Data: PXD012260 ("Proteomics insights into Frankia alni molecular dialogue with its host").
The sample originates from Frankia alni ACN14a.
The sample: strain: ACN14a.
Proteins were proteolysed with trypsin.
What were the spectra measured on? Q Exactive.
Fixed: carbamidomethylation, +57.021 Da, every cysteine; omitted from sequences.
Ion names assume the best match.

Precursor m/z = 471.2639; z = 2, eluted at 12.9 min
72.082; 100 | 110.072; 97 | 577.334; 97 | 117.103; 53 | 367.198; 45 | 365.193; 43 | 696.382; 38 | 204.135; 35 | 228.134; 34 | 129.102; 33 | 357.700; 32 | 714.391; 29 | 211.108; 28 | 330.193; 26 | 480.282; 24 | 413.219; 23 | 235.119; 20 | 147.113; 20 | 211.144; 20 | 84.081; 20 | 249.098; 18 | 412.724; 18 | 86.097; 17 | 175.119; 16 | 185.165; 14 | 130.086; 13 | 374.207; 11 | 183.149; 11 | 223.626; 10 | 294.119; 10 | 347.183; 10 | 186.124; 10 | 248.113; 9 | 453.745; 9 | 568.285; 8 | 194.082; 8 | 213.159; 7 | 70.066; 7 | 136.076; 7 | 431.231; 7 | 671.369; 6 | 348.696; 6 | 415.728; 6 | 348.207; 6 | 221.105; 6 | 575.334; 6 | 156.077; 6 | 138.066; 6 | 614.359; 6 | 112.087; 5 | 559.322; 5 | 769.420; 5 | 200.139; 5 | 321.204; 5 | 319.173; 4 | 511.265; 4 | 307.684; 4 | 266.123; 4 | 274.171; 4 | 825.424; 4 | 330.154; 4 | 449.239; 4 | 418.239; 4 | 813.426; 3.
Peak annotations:
70.066 → imm P
72.082 → imm V
84.081 → imm K-NH3
86.097 → imm L/I
110.072 → imm H
129.102 → y_1-H2O
130.086 → y_1-NH3
136.076 → imm Y
147.113 → y_1
183.149 → int(PL-CO)
186.124 → y_2-H2O
200.139 → a_2
204.135 → y_2
211.108 → b_2-NH3
211.144 → int(PL)
228.134 → b_2
235.119 → int(HP)
266.123 → int(QH)
347.183 → b_3-H2O
357.700 → y_6²⁺
365.193 → b_3
367.198 → y_3
374.207 → int(PLY)
413.219 → y_7-NH3²⁺
431.231 → int(PLYG)
480.282 → y_4
511.265 → int(HPLY)
575.334 → b_5
577.334 → y_5
714.391 → y_6
825.424 → y_7-NH3
Assignment: VQHPLYGK
Confidence: secure
Other contenders: none
Precursor mass error: +0.2 ppm | Source protein: Small ribosomal subunit protein uS17 (rpsQ, Q0RRR2) | Protein positions: 51-58 | Species: Frankia alni | Precursor neutral mass: 940.513 Da | Order taken from the database: V1-Q2